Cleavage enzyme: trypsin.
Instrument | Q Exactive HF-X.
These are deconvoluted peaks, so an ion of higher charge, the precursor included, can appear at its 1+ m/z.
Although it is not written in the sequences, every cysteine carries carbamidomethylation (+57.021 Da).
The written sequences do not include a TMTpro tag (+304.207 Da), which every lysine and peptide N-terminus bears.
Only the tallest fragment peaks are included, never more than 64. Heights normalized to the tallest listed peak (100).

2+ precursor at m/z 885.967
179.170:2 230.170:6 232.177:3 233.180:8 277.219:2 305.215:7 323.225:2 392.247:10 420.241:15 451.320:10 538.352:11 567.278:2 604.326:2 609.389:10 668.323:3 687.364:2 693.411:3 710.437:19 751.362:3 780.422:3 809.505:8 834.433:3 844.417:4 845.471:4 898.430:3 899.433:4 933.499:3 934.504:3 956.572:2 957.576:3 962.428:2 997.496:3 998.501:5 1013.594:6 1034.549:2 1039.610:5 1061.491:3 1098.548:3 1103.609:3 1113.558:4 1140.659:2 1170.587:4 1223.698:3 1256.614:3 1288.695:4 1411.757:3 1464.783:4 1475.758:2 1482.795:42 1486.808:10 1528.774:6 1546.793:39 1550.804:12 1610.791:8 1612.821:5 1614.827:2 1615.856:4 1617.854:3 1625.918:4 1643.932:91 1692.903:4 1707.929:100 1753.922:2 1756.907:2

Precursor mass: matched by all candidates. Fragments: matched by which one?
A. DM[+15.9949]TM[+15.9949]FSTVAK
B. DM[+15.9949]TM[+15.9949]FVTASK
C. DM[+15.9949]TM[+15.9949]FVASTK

Candidate B.

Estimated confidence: 0.99
Peaks accounted for:
| m/z | ion |
|---|---|
| 305.215 | whole tag |
| 392.247 | a1 |
| 420.241 | b1 |
| 451.320 | y1 |
| 538.352 | y2 |
| 567.278 | b2 |
| 604.326 | b3-CH4SO |
| 609.389 | y3 |
| 668.323 | b3 |
| 693.411 | y4-NH3 |
| 710.437 | y4 |
| 751.362 | b4-CH4SO |
| 809.505 | y5 |
| 898.430 | b5-CH4SO |
| 956.572 | y6 |
| 957.576 | y6 13C |
| 962.428 | b5 |
| 997.496 | b6-CH4SO |
| 1039.610 | y7-CH4SO |
| 1061.491 | b6 |
| 1098.548 | b7-CH4SO |
| 1103.609 | y7 |
| 1140.659 | y8-CH4SO |
| 1256.614 | b9-CH4SO |